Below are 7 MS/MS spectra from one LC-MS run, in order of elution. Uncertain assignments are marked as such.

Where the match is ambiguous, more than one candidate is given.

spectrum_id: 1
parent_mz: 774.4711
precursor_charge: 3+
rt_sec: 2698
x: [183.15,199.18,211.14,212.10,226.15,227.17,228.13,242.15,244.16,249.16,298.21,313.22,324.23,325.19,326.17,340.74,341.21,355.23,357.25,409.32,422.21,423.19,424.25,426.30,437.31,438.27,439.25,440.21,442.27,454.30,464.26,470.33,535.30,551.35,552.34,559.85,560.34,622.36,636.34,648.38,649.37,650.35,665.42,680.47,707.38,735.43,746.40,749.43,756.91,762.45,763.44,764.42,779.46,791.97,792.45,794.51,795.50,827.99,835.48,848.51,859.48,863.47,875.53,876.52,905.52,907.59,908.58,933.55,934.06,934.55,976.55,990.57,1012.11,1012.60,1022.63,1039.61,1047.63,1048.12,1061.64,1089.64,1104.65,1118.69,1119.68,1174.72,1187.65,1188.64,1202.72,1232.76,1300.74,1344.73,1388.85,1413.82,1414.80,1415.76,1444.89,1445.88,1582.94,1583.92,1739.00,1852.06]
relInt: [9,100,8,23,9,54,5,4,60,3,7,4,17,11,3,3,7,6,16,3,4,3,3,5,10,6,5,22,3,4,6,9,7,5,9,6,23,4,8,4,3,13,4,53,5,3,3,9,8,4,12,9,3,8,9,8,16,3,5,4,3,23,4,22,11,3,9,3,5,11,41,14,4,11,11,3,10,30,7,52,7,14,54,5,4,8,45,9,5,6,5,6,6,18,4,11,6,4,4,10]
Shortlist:
1. LLAGVTIAHGGVLPNIN[Deamidated]PILLPK (prob. 0.90)
2. LLAGVTIAHGGVLPN[Deamidated]INPILLPK (prob. 0.10)
Modifications: deamidation on N17 | Theoretical neutral mass: 2320.3882 Da | Cleavages seen: 19 of 22 | Precursor neutral mass: 2320.391 Da
Marked peaks, taking the likeliest candidate: a2 199.18, y2 244.16, b2 227.17, y10 1119.68, y6 680.47, b12 1089.64, b13 1202.72, y21(2+) 1048.12, internal-PN 212.10, y10(2+) 560.34, b9 876.52, internal-PNIN[Deamidated] 440.21, internal-PIL 324.23, y3 357.25, y7 795.50, b11 990.57, internal-PNIN[Deamidated]PI 650.35, y14 1445.88, y18(2+) 934.55, y9 1022.63, internal-LPN 325.19, y20(2+) 1012.60, b19 1852.06, internal-PILL 437.31, y8 908.58, internal-LP-CO 183.15, y4 470.33, y2-H2O 226.15, y11 1232.76, internal-LP 211.14, y15(2+) 791.97, internal-LAGV 341.21, a12 1061.64, b3 298.21, y22(2+) 1104.65, y15 1582.94, b15 1413.82, b4 355.23, internal-IN[Deamidated]PI 439.25, a5 426.30, y13 1388.85, internal-NI 228.13, b18 1739.00, internal-LAG 242.15, b5 454.30, internal-IN[Deamidated]P 326.17, b10 933.55, internal-VLPN 424.25, b21(2+) 1039.61, y6(2+) 340.74

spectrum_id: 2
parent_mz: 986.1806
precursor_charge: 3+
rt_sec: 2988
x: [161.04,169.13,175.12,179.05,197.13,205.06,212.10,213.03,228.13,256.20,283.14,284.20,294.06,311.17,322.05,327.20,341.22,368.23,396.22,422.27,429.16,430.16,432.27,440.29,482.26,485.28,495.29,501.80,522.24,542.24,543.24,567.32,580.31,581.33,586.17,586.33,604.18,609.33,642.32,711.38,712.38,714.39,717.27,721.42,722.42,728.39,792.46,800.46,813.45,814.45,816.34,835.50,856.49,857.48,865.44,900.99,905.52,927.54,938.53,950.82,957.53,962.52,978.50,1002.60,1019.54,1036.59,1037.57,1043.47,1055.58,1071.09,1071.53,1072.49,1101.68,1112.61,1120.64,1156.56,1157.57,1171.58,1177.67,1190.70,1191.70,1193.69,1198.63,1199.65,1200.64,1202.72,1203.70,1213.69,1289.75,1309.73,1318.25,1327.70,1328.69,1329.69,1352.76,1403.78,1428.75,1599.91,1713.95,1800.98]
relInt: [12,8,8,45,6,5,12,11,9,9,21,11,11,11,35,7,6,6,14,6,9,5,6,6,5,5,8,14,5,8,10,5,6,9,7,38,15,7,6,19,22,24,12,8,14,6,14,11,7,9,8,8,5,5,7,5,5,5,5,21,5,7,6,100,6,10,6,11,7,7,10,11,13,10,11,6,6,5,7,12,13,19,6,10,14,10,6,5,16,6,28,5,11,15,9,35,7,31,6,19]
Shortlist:
1. C[Carbamidomethyl]C[Carbamidomethyl]PN[Deamidated]AIVNLISNPVNSTVPIAAEVFKK (prob. 0.95)
Modifications: carbamidomethylation on C1, carbamidomethylation on C2 and deamidation on N4 | Theoretical neutral mass: 2955.5198 Da | Cleavages seen: 15 of 26 | Precursor neutral mass: 2955.520 Da
Marked peaks: y9 1002.60, y13 1403.78, y15 1599.91, y17 1800.98, y12 1289.75, b5 604.18, y7 792.46, y9(2+) 501.80, y10 1101.68, b6 717.27, internal-AIV 284.20, y21(2+) 1120.64, internal-NPV 311.17, y15(2+) 800.46, b9 1043.47, y11 1202.72, internal-PIAAEV 581.33, y6 721.42, b7 816.34, b5-H2O 586.17, internal-IVN 327.20, y20(2+) 1071.09, y23-H2O(2+) 1203.70, y16 1713.95, b10 isotope 1157.57, y25-H2O(2+) 1309.73, internal-NLI 341.22, y3 422.27, b10 1156.56, internal-IVNL 440.29, y18(2+) 957.53, y17(2+) 900.99, internal-PIAAE 482.26, y16(2+) 857.48

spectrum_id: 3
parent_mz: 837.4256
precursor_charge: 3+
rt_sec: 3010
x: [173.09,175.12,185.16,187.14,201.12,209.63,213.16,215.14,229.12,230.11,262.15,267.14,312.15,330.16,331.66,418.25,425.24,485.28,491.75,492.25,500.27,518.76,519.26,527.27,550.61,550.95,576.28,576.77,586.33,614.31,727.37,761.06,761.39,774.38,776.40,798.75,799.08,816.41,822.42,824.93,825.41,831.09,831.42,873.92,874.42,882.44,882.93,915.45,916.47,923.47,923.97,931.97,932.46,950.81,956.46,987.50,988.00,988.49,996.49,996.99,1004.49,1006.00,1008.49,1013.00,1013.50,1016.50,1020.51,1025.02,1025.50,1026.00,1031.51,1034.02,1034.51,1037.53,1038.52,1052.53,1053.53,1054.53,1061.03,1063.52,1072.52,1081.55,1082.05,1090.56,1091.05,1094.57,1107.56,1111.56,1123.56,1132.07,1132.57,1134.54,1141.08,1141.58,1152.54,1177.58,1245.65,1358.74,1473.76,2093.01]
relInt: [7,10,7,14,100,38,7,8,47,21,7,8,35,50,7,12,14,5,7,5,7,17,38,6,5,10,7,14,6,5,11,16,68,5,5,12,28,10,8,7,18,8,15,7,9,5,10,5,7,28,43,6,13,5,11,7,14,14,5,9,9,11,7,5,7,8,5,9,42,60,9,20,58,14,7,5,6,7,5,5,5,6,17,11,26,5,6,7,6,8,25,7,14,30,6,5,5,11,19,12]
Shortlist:
1. DITLGFVDLLRDDFVEQ[Deamidated]DRSR (prob. 0.98)
Modifications: deamidation on Q17 | Theoretical neutral mass: 2509.2449 Da | Cleavages seen: 15 of 20 | Precursor neutral mass: 2509.255 Da
Marked peaks: a2 201.12, y19(3+) 761.39, y17-NH3(2+) 1026.00, y17(2+) 1034.51, b3 330.16, b2 229.12, y15-H2O(2+) isotope 923.97, y17-H2O(2+) 1025.50, y3(2+) 209.63, y8(2+) 519.26, b3-H2O 312.15, y19(2+) 1141.58, y20(3+) 799.08, y15-H2O(2+) 923.47, y18(2+) 1091.05, y19-H2O(2+) 1132.57, b13 1473.76, y13(2+) 825.41, y18-H2O(2+) 1082.05, p-H2O(3+) 831.42, y9(2+) 576.77, b4-H2O 425.24, internal-IT-CO 187.14, y15(2+) 932.46, b18 2093.01, y3 418.25, y16(2+) 1006.00, b12 1358.74, y1 175.12, y14(2+) 882.93, y13-H2O(2+) 816.41, y14-NH3(2+) 874.42, y16-H2O(2+) 996.99, internal-IT 215.14, y4(2+) 267.14, y14-H2O(2+) 873.92, y2 262.15, b5 500.27, y5(2+) 331.66, y9 1152.54

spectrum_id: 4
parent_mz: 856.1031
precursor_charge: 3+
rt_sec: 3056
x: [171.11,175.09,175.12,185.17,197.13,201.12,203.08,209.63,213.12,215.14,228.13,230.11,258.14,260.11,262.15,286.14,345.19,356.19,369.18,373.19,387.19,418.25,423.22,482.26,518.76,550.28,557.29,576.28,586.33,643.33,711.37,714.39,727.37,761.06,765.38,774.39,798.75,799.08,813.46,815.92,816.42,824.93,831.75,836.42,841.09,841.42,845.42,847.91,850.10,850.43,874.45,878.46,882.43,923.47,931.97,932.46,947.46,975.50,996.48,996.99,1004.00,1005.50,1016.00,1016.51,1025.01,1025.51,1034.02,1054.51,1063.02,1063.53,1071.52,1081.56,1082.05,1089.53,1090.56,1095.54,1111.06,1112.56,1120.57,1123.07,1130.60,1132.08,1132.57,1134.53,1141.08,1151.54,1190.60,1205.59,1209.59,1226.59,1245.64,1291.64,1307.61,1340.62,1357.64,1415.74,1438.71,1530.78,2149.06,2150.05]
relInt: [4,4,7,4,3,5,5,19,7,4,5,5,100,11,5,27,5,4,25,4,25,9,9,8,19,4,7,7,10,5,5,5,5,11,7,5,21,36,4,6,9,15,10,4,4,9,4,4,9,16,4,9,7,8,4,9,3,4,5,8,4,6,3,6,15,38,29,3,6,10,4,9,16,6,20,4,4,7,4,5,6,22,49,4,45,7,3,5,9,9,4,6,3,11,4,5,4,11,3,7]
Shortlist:
1. [Carbamidomethyl]-DITLGFVDLLRDDFVEQDRSR (prob. 0.60)
2. D[Carbamidomethyl]ITLGFVDLLRDDFVEQDRSR (prob. 0.10)
Precursor neutral mass: 2565.287 Da
Marked peaks, taking the likeliest candidate: a2 258.14, y19-NH3(2+) 1132.57, y19(2+) 1141.08, y17-NH3(2+) 1025.51, y20(3+) isotope 799.08, y17(2+) 1034.02, b2 286.14, b3 387.19, b3-H2O 369.18, y19-H2O(2+) 1132.08, y20(3+) 798.75, y18(2+) 1090.56, y8(2+) 518.76, y3(2+) 209.63, p-NH3(3+) 850.43, y18-NH3(2+) 1082.05, y17-H2O(2+) 1025.01, y13(2+) 824.93, y19(3+) 761.06, b13 1530.78, p-H2O(3+) 850.10, y18-H2O(2+) 1081.56, y13-H2O(2+) isotope 816.42, y15(2+) isotope 932.46, y3 418.25, y16-NH3(2+) 996.99, b4-H2O 482.26, y14(2+) 882.43, b18 isotope 2150.05, y9(2+) 576.28, y1 175.12, y9 1151.54, b5 557.29, y13-H2O(2+) 815.92, y16(2+) 1005.50, b12 1415.74, y2 262.15, y18(3+) 727.37, y5-H2O 643.33, internal-IT 215.14, y15(2+) 931.97, y9-NH3 1134.53, internal-LG 171.11, b18 2149.06, internal-IT-H2O 197.13

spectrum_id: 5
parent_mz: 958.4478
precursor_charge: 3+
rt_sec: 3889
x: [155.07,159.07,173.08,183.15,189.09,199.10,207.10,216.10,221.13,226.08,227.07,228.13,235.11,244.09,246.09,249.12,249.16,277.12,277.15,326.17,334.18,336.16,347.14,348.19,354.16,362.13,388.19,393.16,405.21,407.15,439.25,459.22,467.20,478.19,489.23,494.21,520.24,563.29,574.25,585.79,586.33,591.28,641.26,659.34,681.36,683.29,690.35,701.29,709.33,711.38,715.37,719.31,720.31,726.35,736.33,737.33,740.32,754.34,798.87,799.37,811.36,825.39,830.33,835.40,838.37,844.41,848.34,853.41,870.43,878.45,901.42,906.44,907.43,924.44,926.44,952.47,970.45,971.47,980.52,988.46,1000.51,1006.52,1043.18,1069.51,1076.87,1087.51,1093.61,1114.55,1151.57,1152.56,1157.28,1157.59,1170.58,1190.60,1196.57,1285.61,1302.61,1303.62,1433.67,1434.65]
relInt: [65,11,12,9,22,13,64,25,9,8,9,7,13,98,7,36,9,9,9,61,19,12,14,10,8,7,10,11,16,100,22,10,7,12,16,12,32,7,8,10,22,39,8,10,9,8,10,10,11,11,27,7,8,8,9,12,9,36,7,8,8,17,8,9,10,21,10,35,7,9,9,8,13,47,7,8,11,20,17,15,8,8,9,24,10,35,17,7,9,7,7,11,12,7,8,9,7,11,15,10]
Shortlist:
1. DQYIAYVAYPLDLFEEGSVTNMFTS (prob. 0.90)
Modifications: none | Theoretical neutral mass: 2872.3153 Da | Cleavages seen: 11 of 24 | Precursor neutral mass: 2872.322 Da
Marked peaks: b3 407.15, b2 244.09, y2 207.10, internal-PLD 326.17, b8 924.44, b5 591.28, b6 754.34, internal-FT 249.12, b9 1087.51, b7 853.41, b4 520.24, internal-PLDLFE 715.37, a2 216.10, internal-PLDL 439.25, internal-PLDLF 586.33, y2-H2O 189.09, internal-AYV 334.18, internal-YPLD 489.23, internal-QYI 405.21, internal-TNM 347.14, internal-AY 235.11, y3-H2O 336.16, internal-TNMF 494.21, internal-NMF 393.16, internal-YIA 348.19, b2-NH3 227.07, b7-H2O 835.40, internal-YI 277.15, internal-YI-CO 249.16, internal-FE 277.12, internal-FT-CO 221.13, b6-H2O 736.33, b8-H2O 906.44, y7 799.37, a6 726.35, y3 354.16, b5-NH3 574.25, b2-H2O 226.08, internal-NM 246.09, y4-H2O 467.20

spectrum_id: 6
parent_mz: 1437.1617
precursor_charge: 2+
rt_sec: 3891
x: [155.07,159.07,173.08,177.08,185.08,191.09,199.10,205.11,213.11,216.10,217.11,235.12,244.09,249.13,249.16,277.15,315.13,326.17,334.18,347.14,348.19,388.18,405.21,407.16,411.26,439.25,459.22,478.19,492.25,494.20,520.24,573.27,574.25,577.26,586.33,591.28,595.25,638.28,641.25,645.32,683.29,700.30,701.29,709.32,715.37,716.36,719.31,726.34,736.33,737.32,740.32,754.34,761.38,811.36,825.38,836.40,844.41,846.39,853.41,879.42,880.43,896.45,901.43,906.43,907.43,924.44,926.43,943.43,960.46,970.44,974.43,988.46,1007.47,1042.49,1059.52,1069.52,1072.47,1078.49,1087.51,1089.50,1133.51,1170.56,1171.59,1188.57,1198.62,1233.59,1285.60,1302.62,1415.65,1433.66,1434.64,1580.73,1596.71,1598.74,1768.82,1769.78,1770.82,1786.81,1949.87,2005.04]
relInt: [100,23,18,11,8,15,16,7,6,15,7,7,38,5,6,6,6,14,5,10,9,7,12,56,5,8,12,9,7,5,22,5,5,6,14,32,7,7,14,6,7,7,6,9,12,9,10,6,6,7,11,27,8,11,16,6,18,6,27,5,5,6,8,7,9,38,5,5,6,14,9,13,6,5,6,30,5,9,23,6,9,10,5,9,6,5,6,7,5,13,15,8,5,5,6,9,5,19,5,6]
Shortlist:
1. DQYIAYVAYPLDLFEEGSVTNMFTS (prob. 0.90)
Modifications: none | Theoretical neutral mass: 2872.3153 Da | Cleavages seen: 9 of 24 | Precursor neutral mass: 2872.309 Da
Marked peaks: b3 407.16, b8 924.44, b2 244.09, b5 591.28, b6 754.34, b7 853.41, b9 1087.51, b4 520.24, y16 1786.81, a2 216.10, internal-PLDLF 586.33, internal-PLD 326.17, internal-QYI 405.21, internal-PLDLFE 715.37, internal-TNM 347.14, b8-NH3 907.43, y16-NH3 1769.78, internal-YIA 348.19, internal-PLDL 439.25, b8-H2O 906.43, b6-NH3 737.32, y6 700.30, a4 492.25, b6-H2O 736.33, a8 896.45, y16-H2O 1768.82, internal-AYV 334.18, b5-H2O 573.27, y17 1949.87, internal-TNMF 494.20, b5-NH3 574.25

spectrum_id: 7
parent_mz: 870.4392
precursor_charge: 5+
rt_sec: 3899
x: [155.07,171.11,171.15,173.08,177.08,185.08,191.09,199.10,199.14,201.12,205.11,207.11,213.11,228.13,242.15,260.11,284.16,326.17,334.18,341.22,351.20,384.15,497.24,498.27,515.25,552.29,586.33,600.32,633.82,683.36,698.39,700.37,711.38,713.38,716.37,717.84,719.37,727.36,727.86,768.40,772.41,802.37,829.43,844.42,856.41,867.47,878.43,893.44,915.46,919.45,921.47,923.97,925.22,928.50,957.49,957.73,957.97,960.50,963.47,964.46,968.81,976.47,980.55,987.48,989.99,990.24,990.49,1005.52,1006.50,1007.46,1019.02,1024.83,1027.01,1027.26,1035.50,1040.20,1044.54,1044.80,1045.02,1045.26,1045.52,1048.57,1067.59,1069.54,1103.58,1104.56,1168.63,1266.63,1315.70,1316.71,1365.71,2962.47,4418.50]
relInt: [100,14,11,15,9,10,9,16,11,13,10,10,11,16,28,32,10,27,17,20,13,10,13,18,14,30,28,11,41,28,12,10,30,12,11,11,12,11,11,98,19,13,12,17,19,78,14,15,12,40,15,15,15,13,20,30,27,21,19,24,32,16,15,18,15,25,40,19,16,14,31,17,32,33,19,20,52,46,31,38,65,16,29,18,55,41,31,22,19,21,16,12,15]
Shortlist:
1. VVGEKDQYIAYVAYPLDLFEEGSVTNMFTSIVGNVFGFK with an M+1 precursor (prob. 0.85)
Modifications: none | Theoretical neutral mass: 4346.1497 Da | Cleavages seen: 14 of 38 | Precursor neutral mass: 4347.160 Da (M+1 peak)
Marked peaks: y7 768.40, y8 867.47, b10 1103.58, b11(2+) 633.82, b8 919.45, y11 1168.63, y6 711.38, b10(2+) 552.29, y10 1067.59, b12(2+) 683.36, internal-PLDLF 586.33, internal-PLD 326.17, b11 1266.63, y12 isotope 1316.71, y12 1315.70, y4 498.27, y3-NH3 334.18, b12 1365.71, y9 980.55, y3 351.20, internal-YVAY 497.24, y17-H2O(2+) 915.46, a2 171.15, b2 199.14

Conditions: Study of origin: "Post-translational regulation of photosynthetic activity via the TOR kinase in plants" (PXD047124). Organism of origin: Nicotiana benthamiana. Recorded for this sample: material: leaf; treatment: vehicle (DMSO). Enzymatic digestion was performed using trypsin. The instrument in this experiment was Q Exactive; ions were fragmented by HCD.